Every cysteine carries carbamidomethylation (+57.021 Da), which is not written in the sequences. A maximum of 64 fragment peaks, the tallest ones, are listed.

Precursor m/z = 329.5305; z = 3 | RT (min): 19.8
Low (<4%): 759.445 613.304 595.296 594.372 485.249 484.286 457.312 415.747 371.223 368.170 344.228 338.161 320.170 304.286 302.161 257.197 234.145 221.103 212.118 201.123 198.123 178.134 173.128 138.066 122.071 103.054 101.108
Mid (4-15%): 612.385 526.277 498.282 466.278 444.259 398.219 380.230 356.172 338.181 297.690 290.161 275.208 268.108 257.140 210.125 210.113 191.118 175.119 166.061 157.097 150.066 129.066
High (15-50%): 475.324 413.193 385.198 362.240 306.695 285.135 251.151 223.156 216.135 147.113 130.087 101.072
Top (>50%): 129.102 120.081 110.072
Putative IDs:
1. VGAFHISKK - 99%
Modifications: none
Chemical formula: C46H75N13O11
Precursor mass error: -1.2 ppm
Matched intensity: 85%
Cleavages seen: 8 of 8
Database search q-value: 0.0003
Observed mass: 985.570 Da
Explained peaks: {"101.072": "internal-GA-28", "101.108": "K immonium", "110.072": "H immonium", "120.081": "F immonium", "129.066": "internal-GA", "129.102": "a2", "130.087": "y1-17", "147.113": "y1", "157.097": "b2", "173.128": "internal-IS-28", "198.123": "internal-SK-18", "201.123": "internal-IS", "210.125": "b3-18", "216.135": "internal-SK", "223.156": "internal-HI-28", "251.151": "internal-HI", "257.140": "internal-FH-28", "257.197": "y2-18", "275.208": "y2", "285.135": "internal-FH", "297.690": "y5-18^2", "306.695": "y5^2", "320.170": "internal-HIS-18", "338.181": "internal-HIS", "344.228": "y3-18", "356.172": "internal-AFH", "362.240": "y3", "371.223": "y6-18^2", "380.230": "y6^2", "398.219": "internal-FHI", "413.193": "internal-GAFH", "415.747": "y7^2", "444.259": "y8^2", "457.312": "y4-18", "466.278": "internal-HISK", "475.324": "y4", "485.249": "internal-FHIS", "594.372": "y5-18", "612.385": "y5", "759.445": "y6"}

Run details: Organism of origin: Macrostomum lignano. Peptides were produced with trypsin as the protease. The mass spectrometer used was Q Exactive, with HCD as the fragmentation method.